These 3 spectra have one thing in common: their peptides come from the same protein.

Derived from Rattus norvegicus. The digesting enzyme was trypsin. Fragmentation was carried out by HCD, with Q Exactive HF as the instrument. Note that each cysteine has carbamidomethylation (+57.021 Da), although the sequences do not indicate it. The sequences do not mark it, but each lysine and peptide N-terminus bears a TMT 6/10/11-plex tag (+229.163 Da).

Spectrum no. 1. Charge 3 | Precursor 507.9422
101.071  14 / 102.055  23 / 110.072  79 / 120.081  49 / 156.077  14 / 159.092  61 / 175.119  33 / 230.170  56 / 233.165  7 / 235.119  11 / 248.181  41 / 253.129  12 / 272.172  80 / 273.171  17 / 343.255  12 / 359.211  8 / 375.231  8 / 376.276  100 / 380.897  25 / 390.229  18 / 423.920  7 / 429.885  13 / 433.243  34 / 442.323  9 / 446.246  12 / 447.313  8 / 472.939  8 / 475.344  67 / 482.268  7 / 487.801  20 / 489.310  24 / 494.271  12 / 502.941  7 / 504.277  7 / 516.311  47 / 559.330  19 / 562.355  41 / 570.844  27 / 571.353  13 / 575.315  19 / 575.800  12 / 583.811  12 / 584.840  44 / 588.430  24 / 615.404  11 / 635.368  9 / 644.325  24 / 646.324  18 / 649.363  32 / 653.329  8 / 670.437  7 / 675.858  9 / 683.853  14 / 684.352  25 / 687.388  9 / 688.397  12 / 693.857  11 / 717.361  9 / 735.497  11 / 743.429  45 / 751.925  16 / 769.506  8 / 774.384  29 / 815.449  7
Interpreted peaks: 376.28 (y1 +K); 562.36 (y2 +W); 359.21 (b1 +E); 646.32 (b4 +TGE); 717.36 (b5 +A); 774.38 (b6 +G); 273.17 (y2-NH3^2+); 494.27 (y6-H2O^2+); 102.06 (immonium E); 159.09 (immonium W); 230.17 (tag ion)
Possible peptides:
1. ETGEAGWWK (99%)

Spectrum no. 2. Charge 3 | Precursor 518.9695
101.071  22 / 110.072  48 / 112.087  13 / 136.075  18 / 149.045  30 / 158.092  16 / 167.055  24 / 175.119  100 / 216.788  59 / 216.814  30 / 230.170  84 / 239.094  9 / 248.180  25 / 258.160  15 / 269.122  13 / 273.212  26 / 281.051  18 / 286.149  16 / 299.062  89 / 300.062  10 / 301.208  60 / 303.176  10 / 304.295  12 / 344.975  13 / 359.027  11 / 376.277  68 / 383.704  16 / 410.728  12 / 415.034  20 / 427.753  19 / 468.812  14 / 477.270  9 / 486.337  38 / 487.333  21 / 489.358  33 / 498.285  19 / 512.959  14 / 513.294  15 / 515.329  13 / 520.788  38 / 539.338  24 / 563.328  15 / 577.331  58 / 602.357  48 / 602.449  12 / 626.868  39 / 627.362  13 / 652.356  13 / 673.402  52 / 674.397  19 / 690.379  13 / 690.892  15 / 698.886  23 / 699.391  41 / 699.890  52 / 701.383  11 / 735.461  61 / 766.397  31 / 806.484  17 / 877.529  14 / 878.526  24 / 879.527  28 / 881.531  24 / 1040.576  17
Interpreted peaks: 175.12 (y1 +R); 303.18 (y2 +Q); 515.33 (y4 +LV); 602.36 (y5 +S); 673.40 (y6 +A); 258.16 (b2^2+ +ER); 477.27 (b7^2+); 1040.58 (b8 +S); 520.79 (b8^2+); 577.33 (b9^2+ +L); 626.87 (b10^2+ +V); 690.89 (b11^2+ +Q); 158.09 (y1-NH3); 286.15 (y2-NH3); 498.29 (b2-NH3); 652.36 (b4-NH3); 766.40 (b5-NH3); 383.70 (b5-NH3^2+); 512.96 (prec-H2O^3+); 513.29 (prec-NH3^3+); 269.12 (internal PGN); 101.07 (immonium Q); 112.09 (immonium R-NH3); 230.17 (tag ion)
Possible peptides:
1. ERPGNVASLVQR (99%)

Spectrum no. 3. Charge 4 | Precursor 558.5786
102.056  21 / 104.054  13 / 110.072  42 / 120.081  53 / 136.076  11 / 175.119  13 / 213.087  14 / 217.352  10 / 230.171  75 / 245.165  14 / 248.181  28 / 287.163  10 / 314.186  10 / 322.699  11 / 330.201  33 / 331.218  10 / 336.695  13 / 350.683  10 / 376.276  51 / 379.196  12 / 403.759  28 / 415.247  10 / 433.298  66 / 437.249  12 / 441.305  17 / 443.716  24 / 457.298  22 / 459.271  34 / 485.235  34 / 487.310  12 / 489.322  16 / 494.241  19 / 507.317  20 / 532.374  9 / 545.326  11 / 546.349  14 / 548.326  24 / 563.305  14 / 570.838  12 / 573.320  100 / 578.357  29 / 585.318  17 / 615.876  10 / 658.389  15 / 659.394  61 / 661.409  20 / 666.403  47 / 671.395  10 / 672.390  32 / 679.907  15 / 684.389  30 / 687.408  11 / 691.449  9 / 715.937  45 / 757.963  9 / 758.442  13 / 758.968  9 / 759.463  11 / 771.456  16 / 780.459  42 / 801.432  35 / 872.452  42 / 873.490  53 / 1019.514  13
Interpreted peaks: 376.28 (y1 +K); 433.30 (y2 +G); 548.33 (y3 +D); 661.41 (y4 +I); 873.49 (y6 +PD); 437.25 (y6^2+); 615.88 (y7^2+ +K); 666.40 (y8^2+ +T); 715.94 (y9^2+ +V); 780.46 (y10^2+ +E); 331.22 (b1 +T); 573.32 (b3 +QN); 672.39 (b4 +V); 801.43 (b5 +E); 679.91 (b8^2+ +VTK); 771.46 (y10-H2O^2+); 671.40 (b8-NH3^2+); 545.33 (a3); 213.09 (internal PD); 102.06 (immonium E); 230.17 (tag ion)
Possible peptides:
1. TQNVEVTKPDIDGK (99%)

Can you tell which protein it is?
CD2-associated protein (Cd2ap, F1LRS8).

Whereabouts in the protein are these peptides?
ERPGNVASLVQR (73-84), TQNVEVTKPDIDGK (254-267), ETGEAGWWK (302-310).

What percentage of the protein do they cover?
35/637 residues (5%).